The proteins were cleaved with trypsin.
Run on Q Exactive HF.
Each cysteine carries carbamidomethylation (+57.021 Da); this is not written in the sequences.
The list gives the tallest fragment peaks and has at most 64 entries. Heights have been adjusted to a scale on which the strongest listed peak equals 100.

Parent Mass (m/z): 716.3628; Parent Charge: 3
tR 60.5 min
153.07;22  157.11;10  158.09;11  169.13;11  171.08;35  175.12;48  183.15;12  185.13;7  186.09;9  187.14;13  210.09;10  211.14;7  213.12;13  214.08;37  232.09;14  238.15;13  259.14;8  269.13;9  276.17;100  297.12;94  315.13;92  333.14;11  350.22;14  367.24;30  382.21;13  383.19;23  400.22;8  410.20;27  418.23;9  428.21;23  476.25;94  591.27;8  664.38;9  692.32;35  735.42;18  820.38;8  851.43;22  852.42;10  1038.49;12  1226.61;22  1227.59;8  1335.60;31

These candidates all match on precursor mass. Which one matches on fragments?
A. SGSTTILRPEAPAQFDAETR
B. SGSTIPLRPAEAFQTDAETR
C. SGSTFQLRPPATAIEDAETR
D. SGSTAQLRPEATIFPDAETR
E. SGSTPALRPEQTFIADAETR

B = SGSTIPLRPAEAFQTDAETR. b and y ions matched in the spectrum: 6 for A, 11 for B, 6 for C, 6 for D and 6 for E.

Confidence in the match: confident
Assigned peaks:
y1-H2O 157.11
y1-NH3 158.09
y1 175.12
internal-IP-CO 183.15
internal-IP 211.14
b3-H2O 214.08
b3 232.09
y2-NH3 259.14
y2 276.17
b4-H2O 315.13
b4 333.14
internal-PLR 367.24
b5-H2O 428.21
y4 476.25
y5 591.27
internal-PLRPAE 664.38
y6 692.32
y7 820.38
y15^2 851.43
y9 1038.49
y12 1335.60